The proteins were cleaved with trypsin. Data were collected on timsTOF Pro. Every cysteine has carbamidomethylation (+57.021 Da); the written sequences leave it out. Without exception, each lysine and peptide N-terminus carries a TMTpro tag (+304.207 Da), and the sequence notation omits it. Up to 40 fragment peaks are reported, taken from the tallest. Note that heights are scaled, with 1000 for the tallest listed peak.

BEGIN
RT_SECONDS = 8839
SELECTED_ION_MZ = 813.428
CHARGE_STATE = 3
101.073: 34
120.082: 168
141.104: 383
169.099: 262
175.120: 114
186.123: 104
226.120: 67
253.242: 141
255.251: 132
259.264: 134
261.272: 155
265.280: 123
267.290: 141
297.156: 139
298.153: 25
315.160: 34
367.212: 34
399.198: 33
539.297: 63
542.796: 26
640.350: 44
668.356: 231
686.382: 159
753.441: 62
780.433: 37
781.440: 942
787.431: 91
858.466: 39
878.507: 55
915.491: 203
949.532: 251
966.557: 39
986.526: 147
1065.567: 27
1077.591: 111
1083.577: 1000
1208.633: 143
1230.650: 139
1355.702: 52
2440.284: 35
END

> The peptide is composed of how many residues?
It has 20 residues.

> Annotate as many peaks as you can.
y1 +R = 175.120; y6 = 686.382; y7 +T = 787.431; y8 +A = 858.466; y9 +G = 915.491; y10 +A = 986.526; y11 +P = 1083.577; y12 +F = 1230.650; b3 +FSE = 668.356; b4 +L = 781.440; b6 +PA = 949.532; b7 +Q = 1077.591; b8 +M = 1208.633; b9 +F = 1355.702; y3-H2O++ = 186.123; y11-H2O = 1065.567; int. PA-CO = 141.104; int. PA = 169.099; int. PAG = 226.120; int. PAQ = 297.156; imm. F = 120.082

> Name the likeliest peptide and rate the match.
FSELPAQMFPAGATPAEITR (99%)

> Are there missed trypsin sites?
The peptide contains none.